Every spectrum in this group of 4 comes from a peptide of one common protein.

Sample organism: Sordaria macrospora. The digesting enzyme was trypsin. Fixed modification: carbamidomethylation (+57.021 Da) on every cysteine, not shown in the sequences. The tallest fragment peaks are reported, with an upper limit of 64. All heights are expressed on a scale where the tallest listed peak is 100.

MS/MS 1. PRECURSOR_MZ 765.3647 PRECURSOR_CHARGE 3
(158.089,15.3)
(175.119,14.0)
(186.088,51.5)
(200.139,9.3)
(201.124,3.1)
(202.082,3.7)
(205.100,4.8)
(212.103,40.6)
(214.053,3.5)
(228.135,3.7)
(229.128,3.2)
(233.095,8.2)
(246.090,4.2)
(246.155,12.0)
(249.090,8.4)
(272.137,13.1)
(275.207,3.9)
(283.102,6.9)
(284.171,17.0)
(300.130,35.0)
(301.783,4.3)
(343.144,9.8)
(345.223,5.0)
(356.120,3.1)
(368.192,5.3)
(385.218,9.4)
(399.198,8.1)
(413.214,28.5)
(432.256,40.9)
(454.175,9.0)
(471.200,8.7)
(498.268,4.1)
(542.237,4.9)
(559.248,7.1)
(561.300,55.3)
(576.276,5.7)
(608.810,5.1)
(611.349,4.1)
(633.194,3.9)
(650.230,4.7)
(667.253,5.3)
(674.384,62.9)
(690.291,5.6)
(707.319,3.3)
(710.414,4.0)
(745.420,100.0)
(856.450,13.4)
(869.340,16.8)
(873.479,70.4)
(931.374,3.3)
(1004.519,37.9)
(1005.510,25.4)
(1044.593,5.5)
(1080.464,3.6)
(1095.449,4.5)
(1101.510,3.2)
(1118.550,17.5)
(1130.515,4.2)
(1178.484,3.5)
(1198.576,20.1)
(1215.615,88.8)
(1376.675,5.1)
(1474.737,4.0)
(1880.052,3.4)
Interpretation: NANIYMNSGNPNMQALESVAR (0.90)
Peak identities: [(175.119, "y1+"), (246.155, "y2+"), (345.223, "y3+"), (432.256, "y4+"), (561.300, "y5+"), (674.384, "y6+"), (745.420, "y7+"), (873.479, "y8+"), (1004.519, "y9+"), (1215.615, "y11+"), (186.088, "b2+"), (300.130, "b3+"), (413.214, "b4+"), (576.276, "b5+"), (707.319, "b6+"), (229.128, "y2-NH3+"), (856.450, "y8-NH3+"), (283.102, "b3-NH3+"), (559.248, "b5-NH3+"), (690.291, "b6-NH3+"), (272.137, "a3+"), (385.218, "a4+"), (200.139, "int NI-CO"), (202.082, "int NS"), (212.103, "int NP"), (228.135, "int NI"), (246.090, "int MN"), (343.144, "int PNM"), (471.200, "int PNMQ"), (542.237, "int PNMQA")]

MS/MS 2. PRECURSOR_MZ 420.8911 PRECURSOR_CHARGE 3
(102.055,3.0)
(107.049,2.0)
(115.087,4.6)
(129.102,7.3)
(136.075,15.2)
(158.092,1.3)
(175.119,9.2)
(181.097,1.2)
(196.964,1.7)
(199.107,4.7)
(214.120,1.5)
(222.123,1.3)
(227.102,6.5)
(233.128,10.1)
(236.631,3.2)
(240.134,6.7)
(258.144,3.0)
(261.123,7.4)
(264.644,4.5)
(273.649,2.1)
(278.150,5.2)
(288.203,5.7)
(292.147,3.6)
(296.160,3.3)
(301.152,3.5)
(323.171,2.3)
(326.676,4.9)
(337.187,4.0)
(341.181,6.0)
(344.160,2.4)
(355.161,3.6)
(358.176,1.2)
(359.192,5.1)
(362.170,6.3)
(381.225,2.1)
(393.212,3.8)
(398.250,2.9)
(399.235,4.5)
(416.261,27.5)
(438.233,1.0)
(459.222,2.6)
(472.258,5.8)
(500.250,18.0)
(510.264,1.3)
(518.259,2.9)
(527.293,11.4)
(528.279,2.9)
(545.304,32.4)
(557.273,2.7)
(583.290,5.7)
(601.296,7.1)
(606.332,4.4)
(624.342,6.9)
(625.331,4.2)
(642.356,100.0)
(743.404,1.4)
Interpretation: EKPYTPEQIR (0.99)
Peak identities: [(175.119, "y1+"), (288.203, "y2+"), (416.261, "y3+"), (545.304, "y4+"), (642.356, "y5+"), (743.404, "y6+"), (258.144, "b2+"), (518.259, "b4+"), (158.092, "y1-NH3+"), (398.250, "y3-H2O+"), (399.235, "y3-NH3+"), (527.293, "y4-H2O+"), (528.279, "y4-NH3+"), (264.644, "y4-NH3++"), (624.342, "y5-H2O+"), (625.331, "y5-NH3+"), (240.134, "b2-H2O+"), (337.187, "b3-H2O+"), (500.250, "b4-H2O+"), (601.296, "b5-H2O+"), (301.152, "b5-H2O++"), (102.055, "a1+"), (181.097, "int TP-H2O"), (199.107, "int TP"), (227.102, "int PE"), (233.128, "int PY-CO"), (261.123, "int PY"), (344.160, "int PYT-H2O"), (355.161, "int PEQ"), (362.170, "int PYT"), (459.222, "int PYTP"), (136.075, "immonium Y")]

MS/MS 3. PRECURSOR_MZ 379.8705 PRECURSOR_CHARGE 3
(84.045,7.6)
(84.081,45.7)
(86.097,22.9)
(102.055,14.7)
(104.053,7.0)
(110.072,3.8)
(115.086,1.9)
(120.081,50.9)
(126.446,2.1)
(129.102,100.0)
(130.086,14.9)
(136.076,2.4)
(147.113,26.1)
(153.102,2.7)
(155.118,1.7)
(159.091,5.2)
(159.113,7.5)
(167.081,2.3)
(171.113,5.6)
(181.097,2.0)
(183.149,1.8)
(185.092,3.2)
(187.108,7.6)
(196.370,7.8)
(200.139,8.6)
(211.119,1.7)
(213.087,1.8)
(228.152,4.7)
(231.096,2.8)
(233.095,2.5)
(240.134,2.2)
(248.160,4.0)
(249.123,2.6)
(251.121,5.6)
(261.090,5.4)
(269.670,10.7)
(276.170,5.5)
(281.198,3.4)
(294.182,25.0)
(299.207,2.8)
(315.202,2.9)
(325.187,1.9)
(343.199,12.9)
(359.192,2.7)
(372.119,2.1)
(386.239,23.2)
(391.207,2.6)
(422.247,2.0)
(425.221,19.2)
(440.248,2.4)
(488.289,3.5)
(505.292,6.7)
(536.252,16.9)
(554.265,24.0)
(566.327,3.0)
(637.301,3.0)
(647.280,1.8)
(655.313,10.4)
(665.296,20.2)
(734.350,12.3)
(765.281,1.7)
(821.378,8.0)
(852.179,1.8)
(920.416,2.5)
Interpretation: AKVSPTEMFK (0.99)
Peak identities: [(147.113, "y1+"), (294.182, "y2+"), (425.221, "y3+"), (554.265, "y4+"), (655.313, "y5+"), (200.139, "b2+"), (299.207, "b3+"), (386.239, "b4+"), (129.102, "y1-H2O+"), (130.086, "y1-NH3+"), (276.170, "y2-H2O+"), (536.252, "y4-H2O+"), (637.301, "y5-H2O+"), (734.350, "y6-H2O+"), (821.378, "y7-H2O+"), (281.198, "b3-H2O+"), (566.327, "b6-H2O+"), (159.113, "int VS-CO"), (167.081, "int SP-H2O"), (185.092, "int SP"), (187.108, "int VS"), (213.087, "int TE-H2O"), (231.096, "int TE"), (233.095, "int EM-CO"), (261.090, "int EM"), (315.202, "int KVS"), (84.045, "immonium E-H2O"), (84.081, "immonium K-NH3"), (102.055, "immonium E"), (104.053, "immonium M"), (120.081, "immonium F")]

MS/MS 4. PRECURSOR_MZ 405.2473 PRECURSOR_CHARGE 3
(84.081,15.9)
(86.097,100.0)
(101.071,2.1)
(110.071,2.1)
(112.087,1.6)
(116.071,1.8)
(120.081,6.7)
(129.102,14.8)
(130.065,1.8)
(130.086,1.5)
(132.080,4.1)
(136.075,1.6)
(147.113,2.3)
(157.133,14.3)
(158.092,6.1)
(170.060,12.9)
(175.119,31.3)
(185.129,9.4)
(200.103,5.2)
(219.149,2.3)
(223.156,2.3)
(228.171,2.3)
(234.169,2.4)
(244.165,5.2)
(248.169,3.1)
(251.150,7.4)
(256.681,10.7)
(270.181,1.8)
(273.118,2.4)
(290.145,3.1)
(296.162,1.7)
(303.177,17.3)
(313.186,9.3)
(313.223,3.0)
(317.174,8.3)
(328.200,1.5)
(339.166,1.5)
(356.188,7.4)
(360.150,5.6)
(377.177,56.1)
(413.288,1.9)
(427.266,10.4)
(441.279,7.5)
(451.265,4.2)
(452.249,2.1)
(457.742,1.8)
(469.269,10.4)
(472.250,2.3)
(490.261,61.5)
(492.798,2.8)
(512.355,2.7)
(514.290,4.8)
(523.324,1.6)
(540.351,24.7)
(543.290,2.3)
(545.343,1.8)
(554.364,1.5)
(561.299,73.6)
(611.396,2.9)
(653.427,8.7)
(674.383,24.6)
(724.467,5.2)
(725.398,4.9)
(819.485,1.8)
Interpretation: VKQAILALSDR (0.98)
Peak identities: [(175.119, "y1+"), (290.145, "y2+"), (377.177, "y3+"), (490.261, "y4+"), (561.299, "y5+"), (674.383, "y6+"), (228.171, "b2+"), (427.266, "b4+"), (540.351, "b5+"), (653.427, "b6+"), (724.467, "b7+"), (158.092, "y1-NH3+"), (273.118, "y2-NH3+"), (360.150, "y3-NH3+"), (472.250, "y4-H2O+"), (543.290, "y5-H2O+"), (523.324, "b5-NH3+"), (512.355, "a5+"), (157.133, "int AI-CO"), (185.129, "int AI"), (200.103, "int QA"), (313.186, "int QAI"), (441.279, "int KQAI"), (84.081, "immonium K-NH3"), (86.097, "immonium L/I"), (101.071, "immonium Q"), (112.087, "immonium R-NH3")]

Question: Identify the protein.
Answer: cysteine--tRNA ligase (SMACR_03362, A0A8S8ZV43).

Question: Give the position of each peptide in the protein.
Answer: EKPYTPEQIR (142-151), NANIYMNSGNPNMQALESVAR (575-595), VKQAILALSDR (717-727), AKVSPTEMFK (794-803).

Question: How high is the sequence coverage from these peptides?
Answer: 52 of 856 residues, which is 6%.